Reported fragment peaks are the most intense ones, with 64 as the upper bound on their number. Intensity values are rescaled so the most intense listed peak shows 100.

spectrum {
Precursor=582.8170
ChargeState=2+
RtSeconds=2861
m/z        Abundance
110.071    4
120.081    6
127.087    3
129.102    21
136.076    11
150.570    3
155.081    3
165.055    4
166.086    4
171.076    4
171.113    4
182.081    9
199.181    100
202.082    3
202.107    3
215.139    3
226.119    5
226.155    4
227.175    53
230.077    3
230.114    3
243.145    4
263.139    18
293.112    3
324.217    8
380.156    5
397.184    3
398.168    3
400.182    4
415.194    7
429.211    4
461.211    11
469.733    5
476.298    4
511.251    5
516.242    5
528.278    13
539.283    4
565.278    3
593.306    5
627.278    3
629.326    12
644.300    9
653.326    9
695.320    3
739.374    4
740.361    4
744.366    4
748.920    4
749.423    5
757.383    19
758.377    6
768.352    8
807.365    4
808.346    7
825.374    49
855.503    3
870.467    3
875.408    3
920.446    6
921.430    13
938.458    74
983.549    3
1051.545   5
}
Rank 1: IIIGDNKTQY
Reliability: 0.99
PTMs: none | Formula: C52H85N13O17 | Monoisotopic mass: 1163.6186 Da | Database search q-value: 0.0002 | Protein match: Histone PARylation factor 1 (HPF1, Q9NWY4) | Residues: 118-127 | Taxon: Homo sapiens | Measured neutral mass: 1163.619 Da
Ion assignments: 136.076 = imm Y, 171.113 = IG internal, 182.081 = y(1), 199.181 = a(2), 202.082 = DN-CO internal, 227.175 = b(2), 230.077 = DN internal, 230.114 = TQ internal, 243.145 = NK internal, 293.112 = y(2)-NH3, 400.182 = IGDN internal, 415.194 = GDNK internal, 469.733 = y(8)^2, 539.283 = y(4), 653.326 = y(5), 768.352 = y(6), 807.365 = y(7)-H2O, 808.346 = y(7)-NH3, 825.374 = y(7), 920.446 = y(8)-H2O, 921.430 = y(8)-NH3, 938.458 = y(8), 983.549 = b(9), 1051.545 = y(9)

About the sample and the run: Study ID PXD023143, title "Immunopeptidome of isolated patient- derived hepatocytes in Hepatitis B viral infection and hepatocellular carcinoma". Source organism: Homo sapiens. Sample details: extract: HLA-I bound peptides (immunoprecipitation). Digestion: none; peptides measured without protease treatment. Which instrument and fragmentation? Orbitrap Fusion Lumos and HCD.